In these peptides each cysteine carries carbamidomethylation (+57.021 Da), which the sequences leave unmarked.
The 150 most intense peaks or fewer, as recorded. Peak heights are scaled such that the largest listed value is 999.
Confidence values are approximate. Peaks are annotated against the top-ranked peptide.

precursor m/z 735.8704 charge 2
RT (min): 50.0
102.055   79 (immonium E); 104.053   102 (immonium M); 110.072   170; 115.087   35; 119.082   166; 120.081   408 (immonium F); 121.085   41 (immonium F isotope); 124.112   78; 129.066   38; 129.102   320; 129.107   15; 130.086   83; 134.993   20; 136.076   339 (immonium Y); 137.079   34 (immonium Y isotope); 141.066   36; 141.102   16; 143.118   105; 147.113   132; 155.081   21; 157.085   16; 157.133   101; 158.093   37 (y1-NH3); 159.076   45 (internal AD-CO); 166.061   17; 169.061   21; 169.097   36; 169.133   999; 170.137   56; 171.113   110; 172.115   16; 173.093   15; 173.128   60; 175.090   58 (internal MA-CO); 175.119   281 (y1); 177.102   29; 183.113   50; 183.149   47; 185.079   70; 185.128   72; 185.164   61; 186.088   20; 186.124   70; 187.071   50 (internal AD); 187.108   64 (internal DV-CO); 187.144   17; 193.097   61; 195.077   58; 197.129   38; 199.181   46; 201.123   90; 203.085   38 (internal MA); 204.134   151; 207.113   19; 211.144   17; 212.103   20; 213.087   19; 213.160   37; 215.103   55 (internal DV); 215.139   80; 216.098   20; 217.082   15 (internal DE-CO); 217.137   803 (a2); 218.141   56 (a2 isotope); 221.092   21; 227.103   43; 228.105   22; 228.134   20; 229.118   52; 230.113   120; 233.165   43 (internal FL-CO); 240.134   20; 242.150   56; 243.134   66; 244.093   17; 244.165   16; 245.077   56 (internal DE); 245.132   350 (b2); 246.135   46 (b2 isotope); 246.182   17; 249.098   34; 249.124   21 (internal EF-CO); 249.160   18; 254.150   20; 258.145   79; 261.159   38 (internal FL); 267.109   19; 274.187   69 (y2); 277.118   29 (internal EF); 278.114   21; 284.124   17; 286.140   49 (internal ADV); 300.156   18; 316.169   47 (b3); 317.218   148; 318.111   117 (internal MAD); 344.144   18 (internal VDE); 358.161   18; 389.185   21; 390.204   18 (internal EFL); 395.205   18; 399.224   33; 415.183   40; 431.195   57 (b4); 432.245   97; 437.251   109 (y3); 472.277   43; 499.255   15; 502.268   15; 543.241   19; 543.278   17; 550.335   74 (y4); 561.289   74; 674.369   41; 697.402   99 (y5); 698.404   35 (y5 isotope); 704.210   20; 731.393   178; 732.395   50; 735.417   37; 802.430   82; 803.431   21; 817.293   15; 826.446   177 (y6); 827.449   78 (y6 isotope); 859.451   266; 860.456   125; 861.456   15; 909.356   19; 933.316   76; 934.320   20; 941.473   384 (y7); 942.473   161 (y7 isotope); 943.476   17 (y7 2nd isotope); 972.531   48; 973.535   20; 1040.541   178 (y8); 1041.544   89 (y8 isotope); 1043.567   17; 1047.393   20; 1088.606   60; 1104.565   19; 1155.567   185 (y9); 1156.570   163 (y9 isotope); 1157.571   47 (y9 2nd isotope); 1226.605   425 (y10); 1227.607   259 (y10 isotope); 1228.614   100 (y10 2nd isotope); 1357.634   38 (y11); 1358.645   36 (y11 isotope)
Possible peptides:
1. LMADVDEFLYVR [99%]
Modifications: none
Precursor mass error: +2.6 ppm
Bonds covered: 11 of 11
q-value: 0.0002
Source protein: SH3 domain protein (sleB_3, C7G5R8)
Residues: 181-192
Precursor neutral mass: 1469.726 Da

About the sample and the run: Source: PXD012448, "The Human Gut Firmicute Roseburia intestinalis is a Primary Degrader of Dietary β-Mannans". This one is from Roseburia intestinalis L1-82. Conditions of this sample: strain: L1-82; genome: PRJNA30005; medium: YCFA with 0.5% acetylated galactoglucomannan; time: mid-exponential phase. The peptides come from proteins digested with trypsin. The instrument was Q Exactive, and the fragmentation method was HCD.